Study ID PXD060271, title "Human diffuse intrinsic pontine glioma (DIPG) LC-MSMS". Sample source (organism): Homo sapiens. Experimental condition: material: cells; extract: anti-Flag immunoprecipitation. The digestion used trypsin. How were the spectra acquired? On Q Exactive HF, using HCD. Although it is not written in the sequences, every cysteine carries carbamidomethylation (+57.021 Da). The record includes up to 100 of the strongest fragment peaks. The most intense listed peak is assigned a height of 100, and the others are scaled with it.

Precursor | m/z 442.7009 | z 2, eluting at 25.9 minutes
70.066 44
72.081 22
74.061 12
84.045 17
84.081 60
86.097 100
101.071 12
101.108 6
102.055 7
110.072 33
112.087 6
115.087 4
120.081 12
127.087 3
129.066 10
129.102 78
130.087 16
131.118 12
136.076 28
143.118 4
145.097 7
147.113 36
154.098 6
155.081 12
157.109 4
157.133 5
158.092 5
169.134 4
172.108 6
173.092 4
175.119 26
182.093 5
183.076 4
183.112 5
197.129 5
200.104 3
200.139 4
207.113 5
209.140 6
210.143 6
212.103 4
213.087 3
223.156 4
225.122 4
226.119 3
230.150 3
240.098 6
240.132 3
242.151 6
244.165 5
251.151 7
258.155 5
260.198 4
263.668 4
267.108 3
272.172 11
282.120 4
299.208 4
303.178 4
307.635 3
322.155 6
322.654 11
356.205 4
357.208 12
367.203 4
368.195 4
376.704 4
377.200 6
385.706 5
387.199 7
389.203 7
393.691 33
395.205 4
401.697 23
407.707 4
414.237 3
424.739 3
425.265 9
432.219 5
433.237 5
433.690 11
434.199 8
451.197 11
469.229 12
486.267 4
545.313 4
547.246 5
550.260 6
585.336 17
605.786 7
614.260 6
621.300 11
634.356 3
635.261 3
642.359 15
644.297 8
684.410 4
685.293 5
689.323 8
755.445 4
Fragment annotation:
  136.076 Y immonium
  175.119 y1
  84.045 E-H2O immonium
  101.071 a1
  433.690 precursor-H2O++
  451.197 y3
  621.300 y5-CH4SO
  434.199 b4
  102.055 E immonium
  387.199 y3-CH4SO
  112.087 R-NH3 immonium
  172.108 a2
  550.260 y4-CH4SO
  614.260 y4
  322.155 y2
  258.155 y2-CH4SO
  158.092 y1-NH3
  182.093 b2-H2O
  685.293 y5
  183.076 b2-NH3
  157.109 y1-H2O
  307.635 y4++
  200.104 b2
Ranked matches:
1. QAAYEM(ox)R (good)
Modifications: oxidation on M6 | Precursor error: +1.6 ppm | Intensity explained: 19% | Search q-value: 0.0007 | Source protein: 5'-3' exoribonuclease 2 (XRN2, Q9H0D6) | Species: Homo sapiens | Precursor neutral mass: 883.387 Da | Order taken from the database: Q1-A2